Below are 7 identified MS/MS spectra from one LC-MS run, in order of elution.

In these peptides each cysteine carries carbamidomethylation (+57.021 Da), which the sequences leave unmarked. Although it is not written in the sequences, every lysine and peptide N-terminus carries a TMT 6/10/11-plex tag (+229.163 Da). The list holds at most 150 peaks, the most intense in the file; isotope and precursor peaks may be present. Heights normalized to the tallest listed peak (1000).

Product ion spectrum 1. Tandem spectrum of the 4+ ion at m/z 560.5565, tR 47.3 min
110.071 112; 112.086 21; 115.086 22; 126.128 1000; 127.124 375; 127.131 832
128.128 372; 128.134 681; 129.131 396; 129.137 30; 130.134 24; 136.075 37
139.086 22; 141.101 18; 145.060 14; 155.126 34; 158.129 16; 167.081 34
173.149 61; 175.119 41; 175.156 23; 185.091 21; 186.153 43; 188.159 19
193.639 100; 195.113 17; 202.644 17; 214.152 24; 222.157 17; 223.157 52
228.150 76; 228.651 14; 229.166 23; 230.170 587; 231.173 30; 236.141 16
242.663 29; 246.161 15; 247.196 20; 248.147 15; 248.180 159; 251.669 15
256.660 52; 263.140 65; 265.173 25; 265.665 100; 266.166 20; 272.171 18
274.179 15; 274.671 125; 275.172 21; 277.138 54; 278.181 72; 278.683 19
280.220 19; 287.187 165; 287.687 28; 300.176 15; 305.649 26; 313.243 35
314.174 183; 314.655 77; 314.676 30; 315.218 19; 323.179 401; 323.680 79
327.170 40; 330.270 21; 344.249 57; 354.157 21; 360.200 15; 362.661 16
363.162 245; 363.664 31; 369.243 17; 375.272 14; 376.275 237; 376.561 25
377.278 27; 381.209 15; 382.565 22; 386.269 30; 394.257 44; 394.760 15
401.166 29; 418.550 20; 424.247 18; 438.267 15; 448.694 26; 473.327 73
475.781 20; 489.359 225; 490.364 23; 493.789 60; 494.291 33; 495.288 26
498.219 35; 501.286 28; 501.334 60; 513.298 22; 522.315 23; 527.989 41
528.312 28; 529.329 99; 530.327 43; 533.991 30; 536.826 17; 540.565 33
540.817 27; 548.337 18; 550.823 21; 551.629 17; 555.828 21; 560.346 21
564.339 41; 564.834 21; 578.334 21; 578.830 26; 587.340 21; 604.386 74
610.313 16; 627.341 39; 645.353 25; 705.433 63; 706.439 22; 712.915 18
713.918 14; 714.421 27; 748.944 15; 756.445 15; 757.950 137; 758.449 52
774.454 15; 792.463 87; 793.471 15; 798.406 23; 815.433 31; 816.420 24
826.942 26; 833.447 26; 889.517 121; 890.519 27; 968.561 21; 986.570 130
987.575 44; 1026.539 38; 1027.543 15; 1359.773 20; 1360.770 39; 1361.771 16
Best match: RS[Phospho]GN[Deamidated]GNKPPSTDLK (strong)
Peak identities:
126.128  reporter ion
127.131  reporter ion
128.134  reporter ion
230.170  whole tag
129.131  reporter ion
127.124  reporter ion
128.128  reporter ion
363.162  b4++
376.275  y1
489.359  y2
314.174  b4-H3PO4++
757.950  y10++
986.570  y7
889.517  y6
193.639  b1++
529.329  internal GNK
792.463  y5
228.150  b2-H3PO4++
604.386  y3
705.433  y4
493.789  y7++
277.138  b2++
758.449  y10++ isotope
256.660  b3-H3PO4++
987.575  y7 isotope
627.341  b4-H3PO4
498.219  internal PPSTD
494.291  y7++ isotope
363.664  b4++ isotope
231.173  whole tag isotope
314.676  b4-H3PO4++ isotope
129.137  reporter ion
386.269  b1
401.166  internal PSTD
890.519  y6 isotope
377.278  y1 isotope
826.942  b12-H3PO4++
578.830  b7-H3PO4++ isotope
448.694  b6++
305.649  b3++
130.134  reporter ion
490.364  y2 isotope
798.406  b6-H3PO4
706.439  y4 isotope
578.334  b7-H3PO4++
112.086  immonium R-NH3
354.157  b4-H2O++
968.561  y7-H2O
418.550  b7+++
793.471  y5 isotope
774.454  y5-H2O
748.944  y10-H2O++
228.651  b2-H3PO4++ isotope

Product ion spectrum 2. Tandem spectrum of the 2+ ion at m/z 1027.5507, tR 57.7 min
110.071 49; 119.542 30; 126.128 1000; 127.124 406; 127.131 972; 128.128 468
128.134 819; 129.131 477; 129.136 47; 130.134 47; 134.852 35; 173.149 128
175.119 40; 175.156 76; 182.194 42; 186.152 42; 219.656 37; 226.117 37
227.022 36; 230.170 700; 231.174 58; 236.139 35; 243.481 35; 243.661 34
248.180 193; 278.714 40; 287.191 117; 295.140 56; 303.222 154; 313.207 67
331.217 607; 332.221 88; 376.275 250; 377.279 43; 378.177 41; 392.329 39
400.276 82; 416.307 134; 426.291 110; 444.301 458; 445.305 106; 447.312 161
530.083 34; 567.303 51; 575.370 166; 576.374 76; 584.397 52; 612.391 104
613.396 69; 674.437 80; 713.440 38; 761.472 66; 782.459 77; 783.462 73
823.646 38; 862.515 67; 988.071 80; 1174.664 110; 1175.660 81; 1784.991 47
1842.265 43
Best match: TLPATS[Phospho]PQSTSVQAK (very strong)
Peak identities:
126.128  reporter ion
127.131  reporter ion
128.134  reporter ion
230.170  whole tag
331.217  b1
129.131  reporter ion
128.128  reporter ion
444.301  b2
127.124  reporter ion
376.275  y1
575.370  y3
447.312  y2
303.222  a1
416.307  a2
1174.664  y9
426.291  b2-H2O
445.305  b2 isotope
612.391  b4
332.221  b1 isotope
1175.660  y9 isotope
674.437  y4
782.459  b6-H3PO4
576.374  y3 isotope
783.462  b6-H3PO4 isotope
613.396  b4 isotope
862.515  y6
761.472  y5
231.174  whole tag isotope
584.397  a4
129.136  reporter ion
130.134  reporter ion
377.279  y1 isotope
713.440  b5
226.117  internal PQ

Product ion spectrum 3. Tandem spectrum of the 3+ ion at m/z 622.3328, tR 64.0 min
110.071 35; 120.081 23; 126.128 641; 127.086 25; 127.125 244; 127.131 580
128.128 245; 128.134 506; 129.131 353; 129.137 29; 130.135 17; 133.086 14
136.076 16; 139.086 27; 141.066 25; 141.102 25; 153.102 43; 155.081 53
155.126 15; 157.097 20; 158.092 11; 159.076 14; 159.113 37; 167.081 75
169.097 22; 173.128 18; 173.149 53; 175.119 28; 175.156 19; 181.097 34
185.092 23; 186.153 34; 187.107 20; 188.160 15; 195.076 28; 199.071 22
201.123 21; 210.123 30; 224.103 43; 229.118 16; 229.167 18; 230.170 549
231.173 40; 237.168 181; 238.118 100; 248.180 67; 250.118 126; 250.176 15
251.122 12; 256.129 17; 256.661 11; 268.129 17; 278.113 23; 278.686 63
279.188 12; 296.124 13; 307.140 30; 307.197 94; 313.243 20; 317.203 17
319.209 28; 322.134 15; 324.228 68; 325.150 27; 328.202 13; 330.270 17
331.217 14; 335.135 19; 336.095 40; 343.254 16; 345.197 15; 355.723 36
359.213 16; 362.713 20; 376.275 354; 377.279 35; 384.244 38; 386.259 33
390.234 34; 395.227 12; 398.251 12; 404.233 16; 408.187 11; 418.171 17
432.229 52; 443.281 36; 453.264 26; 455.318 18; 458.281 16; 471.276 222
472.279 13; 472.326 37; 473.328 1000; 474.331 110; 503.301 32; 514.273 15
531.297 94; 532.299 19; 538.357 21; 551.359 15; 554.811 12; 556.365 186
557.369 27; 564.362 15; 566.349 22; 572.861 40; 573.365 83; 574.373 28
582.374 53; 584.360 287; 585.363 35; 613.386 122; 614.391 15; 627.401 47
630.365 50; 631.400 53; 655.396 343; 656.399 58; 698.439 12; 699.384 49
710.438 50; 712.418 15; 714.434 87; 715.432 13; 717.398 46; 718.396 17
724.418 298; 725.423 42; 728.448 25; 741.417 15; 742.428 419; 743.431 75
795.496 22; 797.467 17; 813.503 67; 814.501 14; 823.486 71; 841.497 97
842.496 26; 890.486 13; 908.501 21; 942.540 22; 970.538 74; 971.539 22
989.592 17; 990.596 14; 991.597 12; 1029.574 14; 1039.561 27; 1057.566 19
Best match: PGSLASVESPGT[Phospho]PK (strong)
Peak identities:
473.328  y2
126.128  reporter ion
127.131  reporter ion
230.170  whole tag
128.134  reporter ion
742.428  b6
376.275  y1
129.131  reporter ion
655.396  b5
724.418  b6-H2O
584.360  b4
128.128  reporter ion
127.125  reporter ion
471.276  b3
556.365  y3-H3PO4
237.168  y2++
613.386  y4-H3PO4
474.331  y2 isotope
841.497  b7
307.197  y4-H3PO4++
714.434  a6
743.431  b6 isotope
167.081  internal SP-H2O
970.538  b8
823.486  b7-H2O
813.503  a7
278.686  y3-H3PO4++
656.399  b5 isotope
155.081  internal PG
710.438  y5-H3PO4
627.401  a5
725.423  b6-H2O isotope
336.095  internal PGT[Phospho]
231.173  whole tag isotope
384.244  b2
159.113  internal SV-CO
355.723  y5-H3PO4++
443.281  a3
585.363  b4 isotope
377.279  y1 isotope
129.137  reporter ion
1039.561  b9-H2O
557.369  y3-H3PO4 isotope
453.264  b3-H2O
842.496  b7 isotope
141.066  internal AS-H2O
127.086  internal PG-CO
185.092  internal SP
942.540  a8
169.097  internal SV-H2O
566.349  b4-H2O
971.539  b8 isotope
201.123  internal SL
157.097  internal SP-CO
187.107  internal SV
1057.566  b9
455.318  y2-H2O
173.128  internal SL-CO
130.135  reporter ion
797.467  y6-H3PO4
229.118  internal VE
614.391  y4-H3PO4 isotope
1029.574  a9
814.501  a7 isotope
159.076  internal AS
472.279  b3 isotope
715.432  a6 isotope
279.188  y3-H3PO4++ isotope

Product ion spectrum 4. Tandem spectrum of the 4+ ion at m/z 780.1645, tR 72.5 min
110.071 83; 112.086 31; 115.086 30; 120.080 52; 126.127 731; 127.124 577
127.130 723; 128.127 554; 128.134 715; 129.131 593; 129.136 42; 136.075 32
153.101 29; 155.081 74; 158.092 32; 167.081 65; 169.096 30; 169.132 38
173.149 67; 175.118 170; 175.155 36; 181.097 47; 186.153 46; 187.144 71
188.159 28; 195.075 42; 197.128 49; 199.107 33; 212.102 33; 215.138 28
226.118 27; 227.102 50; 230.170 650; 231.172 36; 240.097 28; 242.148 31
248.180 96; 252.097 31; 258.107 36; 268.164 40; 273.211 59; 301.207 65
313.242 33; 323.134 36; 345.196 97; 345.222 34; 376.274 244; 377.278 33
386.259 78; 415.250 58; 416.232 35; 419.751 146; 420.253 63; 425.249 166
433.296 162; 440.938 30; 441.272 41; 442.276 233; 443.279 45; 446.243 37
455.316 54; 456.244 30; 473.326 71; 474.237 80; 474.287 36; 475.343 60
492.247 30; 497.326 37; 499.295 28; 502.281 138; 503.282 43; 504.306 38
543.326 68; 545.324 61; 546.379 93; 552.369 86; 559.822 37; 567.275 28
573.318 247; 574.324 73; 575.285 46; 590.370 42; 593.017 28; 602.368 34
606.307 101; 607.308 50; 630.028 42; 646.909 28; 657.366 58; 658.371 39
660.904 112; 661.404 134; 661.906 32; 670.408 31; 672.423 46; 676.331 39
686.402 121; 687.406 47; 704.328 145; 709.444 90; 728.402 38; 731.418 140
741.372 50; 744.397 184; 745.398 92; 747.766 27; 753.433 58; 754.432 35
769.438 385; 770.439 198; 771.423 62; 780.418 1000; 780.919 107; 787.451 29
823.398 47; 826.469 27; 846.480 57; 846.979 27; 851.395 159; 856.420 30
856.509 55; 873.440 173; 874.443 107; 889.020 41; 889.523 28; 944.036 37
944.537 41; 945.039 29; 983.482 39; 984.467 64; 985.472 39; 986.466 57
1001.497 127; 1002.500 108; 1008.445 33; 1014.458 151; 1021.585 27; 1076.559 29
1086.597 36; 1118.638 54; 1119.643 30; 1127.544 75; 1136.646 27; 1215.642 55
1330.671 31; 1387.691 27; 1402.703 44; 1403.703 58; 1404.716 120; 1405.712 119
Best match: ANSALT[Phospho]PPKPESGLTLQESNTPGLR at M+1 (very strong)
Peak identities:
126.127  reporter ion
127.130  reporter ion
128.134  reporter ion
230.170  whole tag
129.131  reporter ion
127.124  reporter ion
128.127  reporter ion
769.438  b6-H3PO4
573.318  b4
442.276  y4
770.439  b6-H3PO4 isotope
744.397  y7
873.440  y8
175.118  y1
425.249  y4-NH3
502.281  b3
661.404  b9-H3PO4++ isotope
1001.497  y9
686.402  b5
660.904  b9-H3PO4++
1002.500  y9 isotope
874.443  y8 isotope
745.398  y7 isotope
552.369  internal PPK
574.324  b4 isotope
543.326  y5
301.207  b1
984.467  y9-NH3
545.324  a4
273.211  a1
415.250  b2
657.366  y6
687.406  b5 isotope
443.279  y4 isotope
503.282  b3 isotope
129.136  reporter ion
268.164  internal PGL
658.371  y6 isotope
985.472  y9-NH3 isotope
983.482  y9-H2O
231.172  whole tag isotope
474.287  a3
345.222  y3
158.092  y1-NH3
661.906  b9-H3PO4++ 2nd isotope
112.086  immonium R-NH3
856.420  y8-NH3
492.247  y9-H2O++

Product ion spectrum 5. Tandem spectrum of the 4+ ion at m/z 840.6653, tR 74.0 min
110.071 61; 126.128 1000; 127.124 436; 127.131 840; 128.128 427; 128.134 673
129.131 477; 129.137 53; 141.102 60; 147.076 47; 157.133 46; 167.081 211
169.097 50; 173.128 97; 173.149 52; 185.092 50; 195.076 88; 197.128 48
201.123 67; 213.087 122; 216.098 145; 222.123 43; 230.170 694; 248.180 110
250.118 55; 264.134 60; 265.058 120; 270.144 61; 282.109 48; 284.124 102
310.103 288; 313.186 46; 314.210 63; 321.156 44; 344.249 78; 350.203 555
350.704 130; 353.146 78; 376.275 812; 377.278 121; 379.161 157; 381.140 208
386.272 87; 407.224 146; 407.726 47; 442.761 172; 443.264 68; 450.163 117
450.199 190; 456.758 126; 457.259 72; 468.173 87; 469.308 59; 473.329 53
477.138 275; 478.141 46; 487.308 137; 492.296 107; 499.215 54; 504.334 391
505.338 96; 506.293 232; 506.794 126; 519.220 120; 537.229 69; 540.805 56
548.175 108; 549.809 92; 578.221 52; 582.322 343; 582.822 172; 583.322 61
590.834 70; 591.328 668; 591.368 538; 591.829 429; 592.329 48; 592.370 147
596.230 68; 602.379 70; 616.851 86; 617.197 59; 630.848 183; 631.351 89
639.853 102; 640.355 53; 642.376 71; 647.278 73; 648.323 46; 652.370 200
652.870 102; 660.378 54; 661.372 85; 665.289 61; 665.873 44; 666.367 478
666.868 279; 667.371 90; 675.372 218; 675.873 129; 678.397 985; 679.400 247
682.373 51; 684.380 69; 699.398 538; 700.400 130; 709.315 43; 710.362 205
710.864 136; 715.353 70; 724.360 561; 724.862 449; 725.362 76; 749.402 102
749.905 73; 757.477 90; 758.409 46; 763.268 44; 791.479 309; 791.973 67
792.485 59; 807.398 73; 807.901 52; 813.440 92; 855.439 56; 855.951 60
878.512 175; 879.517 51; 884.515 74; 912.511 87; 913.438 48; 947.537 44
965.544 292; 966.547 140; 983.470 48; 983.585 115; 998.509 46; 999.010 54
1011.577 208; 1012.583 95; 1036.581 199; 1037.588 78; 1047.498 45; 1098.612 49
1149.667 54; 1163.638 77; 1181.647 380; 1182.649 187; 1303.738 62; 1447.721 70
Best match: RTPN[Deamidated]NVVS[Phospho]TPAPSPDAS[Phospho]QLASSLSSQK at M+1 (strong)
Peak identities:
126.128  reporter ion
678.397  y4
127.131  reporter ion
376.275  y1
230.170  whole tag
128.134  reporter ion
591.328  b9-H3PO4++
724.360  b11++
350.203  b4++
591.368  y3
699.398  b4
129.131  reporter ion
724.862  b11++ isotope
127.124  reporter ion
591.829  b9-H3PO4++ isotope
128.128  reporter ion
504.334  y2
1181.647  b9-H3PO4
791.479  y5
965.544  y7
679.400  y4 isotope
506.293  b7++
675.372  b11-H3PO4++
167.081  internal PS-H2O
1011.577  b7
1036.581  y8
1182.649  b9-H3PO4 isotope
630.848  y10-NH3++
878.512  y6
592.370  y3 isotope
407.224  b5++
216.098  internal SQ
966.547  y7 isotope
487.308  y2-NH3
350.704  b4++ isotope
700.400  b4 isotope
675.873  b11-H3PO4++ isotope
456.758  b6++
506.794  b7++ isotope
213.087  internal PN[Deamidated]
377.278  y1 isotope
983.585  a7
284.124  internal PDA
639.853  b10-H3PO4++
173.128  internal SL-CO
505.338  y2 isotope
1012.583  b7 isotope
813.440  b5
631.351  y10-NH3++ isotope
912.511  b6
386.272  b1
661.372  y4-NH3
1037.588  y8 isotope
725.362  b11++ 2nd isotope
884.515  a6
807.398  b13-H2O++
457.259  b6++ isotope
1447.721  b11
715.353  b11-H2O++
201.123  internal SL
270.144  internal TPA
141.102  internal PA-CO
792.485  y5 isotope
469.308  b2-H2O
540.805  b8-H3PO4++
1149.667  y9
129.137  reporter ion
640.355  b10-H3PO4++ isotope
807.901  b13-H2O++ isotope
682.373  b4-NH3
879.517  y6 isotope
169.097  internal PA
185.092  internal PS
983.470  y17-NH3++
913.438  b15-H2O++
592.329  b9-H3PO4++ 2nd isotope
407.726  b5++ isotope
313.186  internal NVV
947.537  y7-H2O

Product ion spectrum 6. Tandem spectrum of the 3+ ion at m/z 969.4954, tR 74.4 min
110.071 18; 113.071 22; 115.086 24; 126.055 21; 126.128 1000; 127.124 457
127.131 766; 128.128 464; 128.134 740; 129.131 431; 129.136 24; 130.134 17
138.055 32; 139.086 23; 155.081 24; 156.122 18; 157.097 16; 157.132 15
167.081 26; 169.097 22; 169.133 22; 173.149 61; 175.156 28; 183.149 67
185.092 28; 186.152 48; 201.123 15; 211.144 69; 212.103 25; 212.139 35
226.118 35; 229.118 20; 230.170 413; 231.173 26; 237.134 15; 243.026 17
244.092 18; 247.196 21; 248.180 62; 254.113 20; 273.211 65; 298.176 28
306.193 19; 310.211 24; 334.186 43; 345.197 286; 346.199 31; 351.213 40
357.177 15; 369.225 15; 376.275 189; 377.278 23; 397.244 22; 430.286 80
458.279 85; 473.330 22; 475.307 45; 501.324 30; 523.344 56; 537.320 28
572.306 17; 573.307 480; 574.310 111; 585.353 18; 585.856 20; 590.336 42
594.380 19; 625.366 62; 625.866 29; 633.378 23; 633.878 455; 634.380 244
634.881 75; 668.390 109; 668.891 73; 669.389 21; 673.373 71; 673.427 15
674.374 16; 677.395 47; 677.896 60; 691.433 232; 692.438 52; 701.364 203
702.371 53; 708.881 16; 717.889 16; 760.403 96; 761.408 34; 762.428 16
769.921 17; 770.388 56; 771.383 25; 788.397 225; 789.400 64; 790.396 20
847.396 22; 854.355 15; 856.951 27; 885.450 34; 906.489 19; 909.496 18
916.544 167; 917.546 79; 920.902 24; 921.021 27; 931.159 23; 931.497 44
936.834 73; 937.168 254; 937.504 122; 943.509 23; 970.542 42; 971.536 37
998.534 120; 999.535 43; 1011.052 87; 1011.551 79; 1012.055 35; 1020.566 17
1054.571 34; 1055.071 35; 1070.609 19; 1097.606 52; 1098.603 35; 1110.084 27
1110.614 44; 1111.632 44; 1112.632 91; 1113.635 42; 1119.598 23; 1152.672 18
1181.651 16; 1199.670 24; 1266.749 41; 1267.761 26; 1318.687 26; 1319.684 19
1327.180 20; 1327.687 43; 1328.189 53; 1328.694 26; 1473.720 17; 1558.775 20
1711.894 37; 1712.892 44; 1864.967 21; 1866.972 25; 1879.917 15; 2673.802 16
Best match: DLDQSPLVSSSDS[Phospho]PPRPQPAFK (strong)
Peak identities:
126.128  reporter ion
127.131  reporter ion
128.134  reporter ion
573.307  b3
128.128  reporter ion
127.124  reporter ion
633.878  y9++
129.131  reporter ion
230.170  whole tag
345.197  b1
634.380  y9++ isotope
691.433  y4
788.397  b5
701.364  b4
376.275  y1
916.544  y6
998.534  b7
574.310  b3 isotope
668.390  y10-H3PO4++
760.403  a5
1011.052  y17-H3PO4++
458.279  b2
430.286  a2
917.546  y6 isotope
1011.551  y17-H3PO4++ isotope
634.881  y9++ 2nd isotope
668.891  y10-H3PO4++ isotope
936.834  prec-H3PO4+++
673.373  a4
211.144  internal PL
183.149  internal PL-CO
789.400  b5 isotope
625.366  y9-NH3++
523.344  y2
770.388  b5-H2O
702.371  b4 isotope
1097.606  b8
692.438  y4 isotope
1712.892  y14-H3PO4 isotope
999.535  b7 isotope
970.542  a7
1266.749  y9
351.213  internal PPR
1711.894  y14-H3PO4
1012.055  y17-H3PO4++ 2nd isotope
1098.603  b8 isotope
1055.071  y18-H3PO4++ isotope
226.118  internal PQ
885.450  b6
761.408  a5 isotope
1054.571  y18-H3PO4++
346.199  b1 isotope
625.866  y9-NH3++ isotope
185.092  internal SP
298.176  internal SPL
167.081  internal SP-H2O
1267.761  y9 isotope
231.173  whole tag isotope
310.211  internal PLV
129.136  reporter ion
377.278  y1 isotope
169.097  internal PA
397.244  internal SPLV
669.389  y10-H3PO4++ 2nd isotope
229.118  internal LD
585.856  y8++ isotope
790.396  b5 2nd isotope
594.380  y3
585.353  y8++
244.092  internal DQ
1152.672  y8-NH3
1473.720  b12
130.134  reporter ion
674.374  a4 isotope
157.097  internal SP-CO
357.177  internal LDQ
673.427  y4-H2O
201.123  internal LD-CO

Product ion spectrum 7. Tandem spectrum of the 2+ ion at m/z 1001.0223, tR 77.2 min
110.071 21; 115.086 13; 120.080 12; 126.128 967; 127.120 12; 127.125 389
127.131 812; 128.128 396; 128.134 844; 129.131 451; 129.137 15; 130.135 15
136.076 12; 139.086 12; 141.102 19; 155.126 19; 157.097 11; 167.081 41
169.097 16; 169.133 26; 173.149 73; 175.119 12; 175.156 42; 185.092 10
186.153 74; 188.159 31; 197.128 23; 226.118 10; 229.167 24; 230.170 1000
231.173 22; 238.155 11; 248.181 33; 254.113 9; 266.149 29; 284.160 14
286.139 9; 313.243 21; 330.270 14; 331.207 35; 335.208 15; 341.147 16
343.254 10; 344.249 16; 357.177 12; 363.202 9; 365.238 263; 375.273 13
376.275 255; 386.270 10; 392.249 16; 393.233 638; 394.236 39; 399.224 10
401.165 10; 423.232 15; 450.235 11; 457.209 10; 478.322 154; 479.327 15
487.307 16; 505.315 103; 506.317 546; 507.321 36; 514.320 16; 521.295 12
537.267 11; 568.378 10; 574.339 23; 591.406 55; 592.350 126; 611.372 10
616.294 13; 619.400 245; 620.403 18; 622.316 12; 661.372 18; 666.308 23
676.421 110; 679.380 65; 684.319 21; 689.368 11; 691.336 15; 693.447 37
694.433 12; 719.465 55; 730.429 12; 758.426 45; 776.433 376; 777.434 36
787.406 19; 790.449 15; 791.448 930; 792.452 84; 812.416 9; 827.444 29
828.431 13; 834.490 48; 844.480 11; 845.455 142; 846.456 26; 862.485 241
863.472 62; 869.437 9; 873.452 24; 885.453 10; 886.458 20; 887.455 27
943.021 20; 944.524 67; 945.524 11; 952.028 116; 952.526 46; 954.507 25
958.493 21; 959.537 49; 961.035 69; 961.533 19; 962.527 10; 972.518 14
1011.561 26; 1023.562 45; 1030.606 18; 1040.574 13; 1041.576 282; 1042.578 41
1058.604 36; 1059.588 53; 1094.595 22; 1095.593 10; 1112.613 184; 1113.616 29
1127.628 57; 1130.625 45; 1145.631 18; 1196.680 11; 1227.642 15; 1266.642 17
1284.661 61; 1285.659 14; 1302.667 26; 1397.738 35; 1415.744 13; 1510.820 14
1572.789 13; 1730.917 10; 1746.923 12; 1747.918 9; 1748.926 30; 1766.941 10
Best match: YLLGDAPVSPS[Phospho]SQ[Deamidated]K (strong)
Peak identities:
230.170  whole tag
126.128  reporter ion
791.448  b5
128.134  reporter ion
127.131  reporter ion
393.233  b1
506.317  b2
129.131  reporter ion
128.128  reporter ion
127.125  reporter ion
1041.576  y8-H3PO4
365.238  a1
376.275  y1
619.400  b3
862.485  b6
1112.613  y9-H3PO4
478.322  a2
845.455  y6-H3PO4
592.350  y3
952.028  prec-H3PO4++
676.421  b4
505.315  y2
792.452  b5 isotope
944.524  y7-H3PO4
1284.661  y11-H3PO4
1127.628  b9-H2O
591.406  a3
959.537  b7
834.490  a6
952.526  prec-H3PO4++ isotope
758.426  y5-H3PO4
1042.578  y8-H3PO4 isotope
167.081  internal SP-H2O
394.236  b1 isotope
507.321  b2 isotope
1058.604  b8
1397.738  y12-H3PO4
266.149  internal PVS-H2O
1113.616  y9-H3PO4 isotope
846.456  y6-H3PO4 isotope
169.133  internal PV-CO
574.339  y3-H2O
197.128  internal PV
231.173  whole tag isotope
141.102  internal AP-CO
620.403  b3 isotope
1030.606  a8
1145.631  b9
661.372  y4-H3PO4
169.097  internal AP
487.307  y2-H2O
341.147  internal GDAP
1227.642  y10-H3PO4
479.327  a2 isotope
129.137  reporter ion
130.135  reporter ion
284.160  internal PVS
1285.659  y11-H3PO4 isotope
1510.820  y13-H3PO4
136.076  immonium Y
357.177  internal LGDA
127.120  reporter ion
521.295  y8-H3PO4++
157.097  internal SP-CO
945.524  y7-H3PO4 isotope
844.480  b6-H2O
399.224  internal LLGD
185.092  internal SP
286.139  internal LGD

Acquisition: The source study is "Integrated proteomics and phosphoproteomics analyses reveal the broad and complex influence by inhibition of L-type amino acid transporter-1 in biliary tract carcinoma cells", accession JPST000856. The sample analysed here came from Homo sapiens. Experimental condition: strain: HuCCT1; material: biliary tract cancer cells; extract: IMAC phosphopeptide enrichment. enzyme=trypsin. These spectra were measured on Q Exactive.